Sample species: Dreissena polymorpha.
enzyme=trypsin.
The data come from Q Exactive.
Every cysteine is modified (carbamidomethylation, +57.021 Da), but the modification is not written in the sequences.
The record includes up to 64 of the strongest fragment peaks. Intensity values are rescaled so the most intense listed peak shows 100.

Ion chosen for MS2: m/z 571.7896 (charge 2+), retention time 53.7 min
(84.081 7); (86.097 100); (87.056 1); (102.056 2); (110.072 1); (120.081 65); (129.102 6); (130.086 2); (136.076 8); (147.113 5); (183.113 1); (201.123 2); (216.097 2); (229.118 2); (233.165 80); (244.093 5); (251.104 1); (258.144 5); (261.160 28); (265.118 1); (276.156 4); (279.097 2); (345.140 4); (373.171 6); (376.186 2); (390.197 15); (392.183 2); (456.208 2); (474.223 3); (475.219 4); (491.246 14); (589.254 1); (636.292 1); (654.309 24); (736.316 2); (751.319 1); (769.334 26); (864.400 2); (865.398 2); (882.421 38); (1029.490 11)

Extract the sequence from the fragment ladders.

Precursor m/z 571.7896 at 2+ works out to 1141.565 Da neutral mass.

y-ion ladder, read starting at the C-terminus, from H2O plus a proton (19.018):
y1 147.113: +128.095 = K
y2 276.156: +129.043 = E
y3 390.197: +114.041 = N
y4 491.246: +101.049 = T
y5 654.309: +163.063 = Y
y6 769.334: +115.025 = D
y7 882.421: +113.087 = L/I
y8 1029.490: +147.069 = F
Subtracting the last y ion from MH+: 113.08 = L/I

So the match is IFLDYTNEK, and its mass works out to 1141.566 Da. The mass differences alone cannot distinguish L from I.

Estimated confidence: high, 99%
Matched peaks: 84.081 is Imm-K-NH3, 86.097 is Imm-L/I, 87.056 is Imm-N, 102.056 is Imm-E, 120.081 is Imm-F, 129.102 is y1-H2O, 130.086 is y1-NH3, 136.076 is Imm-Y, 147.113 is y1, 201.123 is int LD-CO, 216.097 is int TN, 229.118 is int LD, 233.165 is a2, 244.093 is int NE, 251.104 is int DY-CO, 258.144 is y2-H2O, 261.160 is b2, 265.118 is int YT, 276.156 is y2, 279.097 is int DY, 345.140 is int TNE, 373.171 is y3-NH3, 376.186 is int FLD, 390.197 is y3, 392.183 is int LDY, 474.223 is y4-NH3, 491.246 is y4, 636.292 is y5-H2O, 654.309 is y5, 751.319 is y6-H2O, 769.334 is y6, 865.398 is y7-NH3, 882.421 is y7, 1029.490 is y8